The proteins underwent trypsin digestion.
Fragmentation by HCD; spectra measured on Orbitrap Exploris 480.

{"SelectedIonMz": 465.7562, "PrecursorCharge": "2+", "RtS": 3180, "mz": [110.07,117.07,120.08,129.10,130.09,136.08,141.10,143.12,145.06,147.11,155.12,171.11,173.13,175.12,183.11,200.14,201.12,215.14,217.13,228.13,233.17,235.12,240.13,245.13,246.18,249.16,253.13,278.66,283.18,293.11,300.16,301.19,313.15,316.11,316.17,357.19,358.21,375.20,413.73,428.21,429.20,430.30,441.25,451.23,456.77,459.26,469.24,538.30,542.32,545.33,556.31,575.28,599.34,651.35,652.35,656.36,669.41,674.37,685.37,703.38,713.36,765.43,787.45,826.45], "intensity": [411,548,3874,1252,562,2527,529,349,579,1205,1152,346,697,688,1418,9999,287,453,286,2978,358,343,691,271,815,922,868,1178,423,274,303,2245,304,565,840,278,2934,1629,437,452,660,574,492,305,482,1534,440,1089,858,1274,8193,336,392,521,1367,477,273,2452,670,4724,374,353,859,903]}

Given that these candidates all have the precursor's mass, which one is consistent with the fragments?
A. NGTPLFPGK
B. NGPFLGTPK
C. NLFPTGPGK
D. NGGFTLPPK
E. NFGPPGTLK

C, i.e. NLFPTGPGK.

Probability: 99%
Explained peaks:
  120.08 Imm-F
  129.10 y1-H2O
  130.09 y1-NH3
  147.11 y1
  200.14 a2
  217.13 internal-FP-CO
  228.13 b2
  245.13 internal-FP
  278.66 y6(2+)
  283.18 y3-H2O
  301.19 y3
  357.19 b3-H2O
  358.21 y4
  375.20 b3
  441.25 y5-H2O
  459.26 y5
  538.30 y6-H2O
  556.31 y6
  685.37 y7-H2O
  703.38 y7